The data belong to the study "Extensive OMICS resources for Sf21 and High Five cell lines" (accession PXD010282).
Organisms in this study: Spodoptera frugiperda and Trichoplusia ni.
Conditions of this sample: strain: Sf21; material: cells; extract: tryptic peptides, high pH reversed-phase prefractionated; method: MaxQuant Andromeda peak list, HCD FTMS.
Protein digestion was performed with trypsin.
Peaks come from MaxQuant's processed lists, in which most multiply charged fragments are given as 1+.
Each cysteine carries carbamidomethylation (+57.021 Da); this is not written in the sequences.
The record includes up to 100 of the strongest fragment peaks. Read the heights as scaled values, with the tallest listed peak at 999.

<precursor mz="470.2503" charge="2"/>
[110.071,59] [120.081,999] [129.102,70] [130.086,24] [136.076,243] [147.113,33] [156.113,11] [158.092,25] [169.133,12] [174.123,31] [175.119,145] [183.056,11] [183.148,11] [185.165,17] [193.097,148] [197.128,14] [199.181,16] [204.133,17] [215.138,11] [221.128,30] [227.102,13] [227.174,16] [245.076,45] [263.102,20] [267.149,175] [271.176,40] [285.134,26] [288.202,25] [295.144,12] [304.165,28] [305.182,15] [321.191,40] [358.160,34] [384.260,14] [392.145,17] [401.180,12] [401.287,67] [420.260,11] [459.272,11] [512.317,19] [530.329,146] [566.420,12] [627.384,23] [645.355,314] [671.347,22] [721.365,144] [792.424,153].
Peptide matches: {"FFDELLR": "99%"}
Modifications: none | Bond coverage: 6 of 6 | Source protein: Uncharacterized protein LOC118276548 (LOC118276548, A0A9R0DF67) | Taxon: Spodoptera frugiperda | Observed mass: 938.486 Da | Order not shown by the fragments: none
Ions assigned:
Imm-F	120.081
y5	645.355
a2	267.149
y6	792.424
y4	530.329
y1	175.119
y3	401.287
int. DE	245.076
y2-17	271.176
int. DEL	358.160
y1-17	158.092
y2	288.202
int. FD	263.102
y4-18	512.317
int. FDE	392.145
int. LL	227.174
int. LL-28	199.181
y3-17	384.260
b2	295.144